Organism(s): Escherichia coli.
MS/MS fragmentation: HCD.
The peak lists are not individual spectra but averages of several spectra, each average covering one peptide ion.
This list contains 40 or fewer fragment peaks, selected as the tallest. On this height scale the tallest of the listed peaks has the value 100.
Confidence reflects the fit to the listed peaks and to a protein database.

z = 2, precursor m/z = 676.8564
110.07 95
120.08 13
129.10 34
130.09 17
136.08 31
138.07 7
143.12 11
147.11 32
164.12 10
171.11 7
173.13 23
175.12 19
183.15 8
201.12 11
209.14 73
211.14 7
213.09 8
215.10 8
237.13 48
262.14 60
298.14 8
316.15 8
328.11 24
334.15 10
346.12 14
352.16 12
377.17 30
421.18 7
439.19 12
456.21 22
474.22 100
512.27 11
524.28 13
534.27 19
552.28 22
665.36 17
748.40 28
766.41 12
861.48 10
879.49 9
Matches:
  HVDSLITIPN(deam)DK, probability 99%
Mods: deamidation on N10; Intensity explained: 87%; Protein match: Cell division protein FtsZ (ftsZ, P0A9A6); Protein's organism: Escherichia coli; Order not shown by the fragments: H1-V2
Fragment ions:
110.07 95 imm(H)
120.08 13 unassigned
129.10 34 y1-H2O
130.09 17 y1-NH3
136.08 31 unassigned
138.07 7 unassigned
143.12 11 unassigned
147.11 32 y1
164.12 10 unassigned
171.11 7 unassigned
173.13 23 int(SL-CO)
175.12 19 unassigned
183.15 8 int(IP-CO)
201.12 11 int(SL)
209.14 73 a2
211.14 7 int(IP)
213.09 8 int(PN(deam))
215.10 8 int(VD)
237.13 48 b2
262.14 60 y2
298.14 8 int(DSL-H2O)
316.15 8 int(DSL)
328.11 24 int(PN(deam)D)
334.15 10 b3-H2O
346.12 14 unassigned
352.16 12 b3
377.17 30 y3
421.18 7 b4-H2O
439.19 12 b4
456.21 22 y4-H2O
474.22 100 y4
512.27 11 unassigned
524.28 13 a5
534.27 19 b5-H2O
552.28 22 b5
665.36 17 b6
748.40 28 b7-H2O
766.41 12 b7
861.48 10 b8-H2O
879.49 9 b8